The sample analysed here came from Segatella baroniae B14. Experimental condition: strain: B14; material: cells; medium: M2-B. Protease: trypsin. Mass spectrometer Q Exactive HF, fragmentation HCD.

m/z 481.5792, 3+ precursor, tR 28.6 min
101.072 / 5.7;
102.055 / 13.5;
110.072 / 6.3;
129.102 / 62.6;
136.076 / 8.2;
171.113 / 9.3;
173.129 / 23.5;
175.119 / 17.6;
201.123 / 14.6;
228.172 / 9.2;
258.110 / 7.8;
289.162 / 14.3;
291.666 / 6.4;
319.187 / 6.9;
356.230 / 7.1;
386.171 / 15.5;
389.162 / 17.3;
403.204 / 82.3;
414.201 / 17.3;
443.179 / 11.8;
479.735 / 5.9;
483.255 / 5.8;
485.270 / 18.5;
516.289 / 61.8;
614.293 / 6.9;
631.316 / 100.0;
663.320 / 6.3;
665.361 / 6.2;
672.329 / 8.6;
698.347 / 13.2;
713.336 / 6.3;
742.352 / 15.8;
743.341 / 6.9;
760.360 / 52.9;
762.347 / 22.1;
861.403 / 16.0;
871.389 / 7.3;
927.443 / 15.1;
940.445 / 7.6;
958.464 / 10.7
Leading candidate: VKQEPTEDINNR
Assignment confidence: 99%
Modifications: none | Precursor mass error: -0.2 ppm | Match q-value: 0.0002 | Neutral mass: 1441.716 Da | Residues whose order the peaks leave open: none
Peak assignments:
y5 631.316
y3 403.204
y4 516.289
y6 760.360
b4 485.270
y1 175.119
y7 861.403
y6-H2O 742.352
b8 927.443
y2 289.162
imm(E) 102.055
internal PTED 443.179
y8 958.464
b2 228.172
y11(2+) 672.329
internal QE 258.110
y8-H2O 940.445
b3 356.230
y5-NH3 614.293
b5(2+) 291.666
y11-H2O(2+) 663.320
b6-H2O 665.361
y8(2+) 479.735
internal KQEP 483.255
imm(Q) 101.072